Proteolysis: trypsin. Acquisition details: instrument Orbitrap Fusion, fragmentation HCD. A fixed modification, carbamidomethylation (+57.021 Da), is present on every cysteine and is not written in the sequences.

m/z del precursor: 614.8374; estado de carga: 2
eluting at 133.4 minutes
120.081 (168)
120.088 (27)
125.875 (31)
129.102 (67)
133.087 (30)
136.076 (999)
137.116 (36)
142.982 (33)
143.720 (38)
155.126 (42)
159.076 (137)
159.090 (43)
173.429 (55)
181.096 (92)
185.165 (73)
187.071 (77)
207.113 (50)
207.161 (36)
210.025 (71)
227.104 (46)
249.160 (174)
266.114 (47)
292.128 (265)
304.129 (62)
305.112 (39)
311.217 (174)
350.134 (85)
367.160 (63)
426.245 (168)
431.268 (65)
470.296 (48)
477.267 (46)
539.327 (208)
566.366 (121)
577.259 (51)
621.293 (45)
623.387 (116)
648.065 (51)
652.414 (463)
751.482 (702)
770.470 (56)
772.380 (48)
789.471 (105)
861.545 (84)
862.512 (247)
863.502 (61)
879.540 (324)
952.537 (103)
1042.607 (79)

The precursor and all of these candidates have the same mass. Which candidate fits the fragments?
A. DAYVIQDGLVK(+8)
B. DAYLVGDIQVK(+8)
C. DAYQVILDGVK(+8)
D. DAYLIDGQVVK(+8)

DAYQVILDGVK(+8), labeled C.

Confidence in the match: firm
Identified fragments: 136.076 is imm Y, 137.116 is y_1-H2O+, 155.126 is y_1+, 159.076 is a_2+, 187.071 is b_2+, 292.128 is internal YQ, 311.217 is y_3+, 350.134 is b_3+, 426.245 is y_4+, 431.268 is y_8-H2O++, 539.327 is y_5+, 577.259 is b_5+, 652.414 is y_6+, 751.482 is y_7+, 862.512 is y_8-NH3+, 879.540 is y_8+, 1042.607 is y_9+